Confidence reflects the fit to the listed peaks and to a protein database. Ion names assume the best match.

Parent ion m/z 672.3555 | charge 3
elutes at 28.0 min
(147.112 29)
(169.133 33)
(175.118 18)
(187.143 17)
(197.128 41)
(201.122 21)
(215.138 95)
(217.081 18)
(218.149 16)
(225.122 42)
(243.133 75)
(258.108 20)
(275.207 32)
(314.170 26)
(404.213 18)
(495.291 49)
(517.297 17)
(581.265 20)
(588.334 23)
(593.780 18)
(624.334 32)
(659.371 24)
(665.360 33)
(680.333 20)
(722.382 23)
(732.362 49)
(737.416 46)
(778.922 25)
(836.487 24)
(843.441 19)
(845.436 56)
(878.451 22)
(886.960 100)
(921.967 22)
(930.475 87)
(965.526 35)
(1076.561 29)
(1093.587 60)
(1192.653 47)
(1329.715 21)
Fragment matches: 147.11 y1 | 275.21 y2 | 495.29 y4 | 624.33 y5 | 737.42 y6 | 836.49 y7 | 965.53 y8 | 1093.59 y9 | 1192.65 y10 | 1329.72 y11 | 665.36 y11(2+) | 722.38 y12(2+) | 778.92 y13(2+) | 843.44 y14(2+) | 886.96 y15(2+) | 930.48 y16(2+) | 243.13 b2 | 1076.56 y9-17 | 878.45 y15-17(2+) | 921.97 y16-17(2+) | 225.12 b2-18 | 215.14 a2 | 217.08 SE internal | 258.11 QE internal
Putative peptide: [Acetyl]-LSSELNHVQEVLEGYKK
Confidence: probable, 85%
Elemental formula: C89H143N23O30
Calculated monoisotopic mass: 2014.0371 Da
Precursor mass error: +3.7 ppm
Matched intensity: 70%
Bond coverage: 15 of 16
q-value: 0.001
Precursor neutral mass: 2014.045 Da
Residues whose order the peaks leave open: G14-Y15

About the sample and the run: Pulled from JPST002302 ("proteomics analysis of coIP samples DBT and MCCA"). The sample analysed here came from Mus musculus. Sample conditions: genotype: wild type; treatment: anti-MCCA antibody pull-down. Peptides were produced with trypsin as the protease. Instrument: Q Exactive, HCD.